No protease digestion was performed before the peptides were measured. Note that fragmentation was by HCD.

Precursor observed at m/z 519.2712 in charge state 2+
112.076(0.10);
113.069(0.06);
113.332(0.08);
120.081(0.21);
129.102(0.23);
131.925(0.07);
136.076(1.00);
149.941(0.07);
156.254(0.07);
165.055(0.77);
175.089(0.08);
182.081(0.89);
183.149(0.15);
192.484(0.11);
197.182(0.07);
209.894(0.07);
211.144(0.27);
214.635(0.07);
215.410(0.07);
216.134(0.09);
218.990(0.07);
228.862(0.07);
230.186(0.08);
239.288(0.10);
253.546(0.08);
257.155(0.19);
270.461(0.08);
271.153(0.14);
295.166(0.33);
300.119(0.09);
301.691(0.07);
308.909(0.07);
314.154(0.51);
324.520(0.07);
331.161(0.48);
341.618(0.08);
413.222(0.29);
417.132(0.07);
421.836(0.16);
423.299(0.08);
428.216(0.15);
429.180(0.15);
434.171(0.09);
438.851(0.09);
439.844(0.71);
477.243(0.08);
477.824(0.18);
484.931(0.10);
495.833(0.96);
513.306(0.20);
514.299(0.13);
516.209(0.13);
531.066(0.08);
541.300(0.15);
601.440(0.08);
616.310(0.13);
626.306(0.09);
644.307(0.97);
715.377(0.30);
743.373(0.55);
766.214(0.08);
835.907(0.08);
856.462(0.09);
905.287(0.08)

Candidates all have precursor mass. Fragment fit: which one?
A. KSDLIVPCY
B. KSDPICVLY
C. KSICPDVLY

Select B (KSDPICVLY). The b and y ions that match come to 4 for A, 10 for B and 6 for C.

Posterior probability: 99%
Peaks accounted for: 136.076 [Y immonium] | 182.081 [y1] | 216.134 [b2] | 271.153 [b5++] | 295.166 [y2] | 300.119 [internal SDP] | 314.154 [internal PIC] | 331.161 [b3] | 413.222 [internal PICV] | 428.216 [b4] | 429.180 [internal DPIC] | 513.306 [a5] | 541.300 [b5] | 616.310 [a6] | 626.306 [b6-H2O] | 644.307 [b6] | 715.377 [a7] | 743.373 [b7] | 856.462 [b8]